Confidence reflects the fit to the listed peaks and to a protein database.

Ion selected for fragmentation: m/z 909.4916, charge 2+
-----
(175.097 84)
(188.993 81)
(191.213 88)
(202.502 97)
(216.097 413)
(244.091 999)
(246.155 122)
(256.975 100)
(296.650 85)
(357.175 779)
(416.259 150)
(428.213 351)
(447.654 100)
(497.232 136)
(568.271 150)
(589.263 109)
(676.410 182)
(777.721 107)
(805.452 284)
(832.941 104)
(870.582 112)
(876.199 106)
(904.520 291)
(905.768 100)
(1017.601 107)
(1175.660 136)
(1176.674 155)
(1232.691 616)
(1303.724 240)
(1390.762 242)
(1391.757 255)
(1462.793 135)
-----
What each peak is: 246.155: y2 +AR, 416.259: y4 +GL, 676.410: y6 +LF, 805.452: y7 +E, 904.520: y8 +V, 1017.601: y9 +L, 1232.691: y12 +GGT, 1303.724: y13 +A, 1390.762: y14 +S, 244.091: b2 +(cam)-DA, 357.175: b3 +L, 428.213: b4 +A, 497.232: b5-H2O, 568.271: b6-H2O, 216.097: a2, 1391.757: y14 iso1
Proposed peptide: (cam)-DALASAGGTLVELFGLAR (more likely than not, 75%); or none of these (less likely, 25%)
Observed mass: 1816.969 Da

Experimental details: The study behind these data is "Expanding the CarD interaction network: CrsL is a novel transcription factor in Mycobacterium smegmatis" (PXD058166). Source species: Mycolicibacterium smegmatis. FLAG pull-downs were used to find interaction partners of the essential transcription factor CarD and of ApeB in Mycobacterium smegmatis. Eluates from CarD-FLAG, ApeB-FLAG and untagged wild-type strains were analysed at exponential and stationary growth phase, one run each. The sample: material: cells; genotype: CarD-FLAG; treatment: anhydrotetracycline induction; dose: 1 ng/mL anhydrotetracycline; time: exponential phase (6 h); medium: Middlebrook 7H9 with 0.2% glycerol and 0.05% Tween 80; extract: anti-FLAG immunoprecipitation eluate. Digestion of the proteins employed trypsin. Measured on Orbitrap Fusion Lumos (HCD).